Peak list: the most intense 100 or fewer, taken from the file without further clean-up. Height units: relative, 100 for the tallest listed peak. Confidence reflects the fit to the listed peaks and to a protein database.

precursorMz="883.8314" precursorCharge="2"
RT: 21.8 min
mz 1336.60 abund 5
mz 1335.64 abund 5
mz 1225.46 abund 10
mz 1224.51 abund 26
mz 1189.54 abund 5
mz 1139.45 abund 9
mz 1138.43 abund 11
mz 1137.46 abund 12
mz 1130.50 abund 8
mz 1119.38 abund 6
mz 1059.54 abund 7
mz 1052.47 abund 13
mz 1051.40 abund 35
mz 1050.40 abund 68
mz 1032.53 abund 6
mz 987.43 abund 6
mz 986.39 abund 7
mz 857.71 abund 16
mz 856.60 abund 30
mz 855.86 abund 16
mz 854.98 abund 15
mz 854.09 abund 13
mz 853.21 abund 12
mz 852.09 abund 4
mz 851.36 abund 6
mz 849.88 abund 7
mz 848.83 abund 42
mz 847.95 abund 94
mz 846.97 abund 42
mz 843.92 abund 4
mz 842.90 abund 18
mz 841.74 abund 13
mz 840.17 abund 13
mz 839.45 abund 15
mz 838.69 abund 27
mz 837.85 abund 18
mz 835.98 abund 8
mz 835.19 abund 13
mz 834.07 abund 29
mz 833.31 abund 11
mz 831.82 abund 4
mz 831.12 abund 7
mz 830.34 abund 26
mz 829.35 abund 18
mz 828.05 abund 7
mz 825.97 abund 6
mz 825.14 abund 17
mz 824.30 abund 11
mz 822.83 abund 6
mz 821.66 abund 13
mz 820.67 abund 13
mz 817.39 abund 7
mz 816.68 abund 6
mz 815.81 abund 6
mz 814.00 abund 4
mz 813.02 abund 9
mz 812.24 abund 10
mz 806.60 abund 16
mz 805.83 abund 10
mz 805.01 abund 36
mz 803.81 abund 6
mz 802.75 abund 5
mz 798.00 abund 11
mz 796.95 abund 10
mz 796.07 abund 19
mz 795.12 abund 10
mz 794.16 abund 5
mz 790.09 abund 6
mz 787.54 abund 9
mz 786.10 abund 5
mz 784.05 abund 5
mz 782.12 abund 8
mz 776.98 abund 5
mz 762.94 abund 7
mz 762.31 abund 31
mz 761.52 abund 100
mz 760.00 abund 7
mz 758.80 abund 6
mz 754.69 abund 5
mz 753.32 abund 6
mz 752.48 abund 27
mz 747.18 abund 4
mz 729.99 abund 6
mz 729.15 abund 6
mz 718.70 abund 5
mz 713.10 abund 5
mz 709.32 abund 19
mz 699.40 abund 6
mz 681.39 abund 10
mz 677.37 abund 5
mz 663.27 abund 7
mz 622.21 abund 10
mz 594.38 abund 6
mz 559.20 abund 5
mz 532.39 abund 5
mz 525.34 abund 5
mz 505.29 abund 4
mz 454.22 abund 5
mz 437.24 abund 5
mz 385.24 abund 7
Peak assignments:
525.34  b6-H2O
622.21  y4
699.40  b8-H2O
709.32  y5
761.52  y13++
805.01  y14++
824.30  y6
1032.53  y8-H2O
1050.40  y8
1051.40  y8 isotope
1119.38  y9-H2O
1137.46  y9
1224.51  y10
1225.46  y10 isotope
1335.64  y11-H2O
1336.60  y11-NH3
Matches:
- ASSPAESSPEDSGY(ph)M(ox)R [0.95]
Mass error: -1.1 ppm; Backbone bonds with an ion: 8 of 15; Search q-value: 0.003; From protein: Insulin receptor substrate 2 (IRS2, Q9Y4H2); Protein's organism: Homo sapiens; Observed mass: 1765.648 Da; Order taken from the database: A1-S2, P4-E6, P9-E10, G13-R16

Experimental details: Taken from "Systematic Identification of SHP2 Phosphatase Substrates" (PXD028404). Taxon: Homo sapiens. Conditions of this sample: strain: HEK293 SHP2 knockout; material: cells; genotype: wild-type SHP2; treatment: EGF; extract: global, PT66 phosphotyrosine antibody and PolyMAC enrichment. Protein cleavage by trypsin. Spectra were acquired by CID fragmentation; the instrument was LTQ Orbitrap Velos. MS2 resolution: low (0.5 m/z tolerance).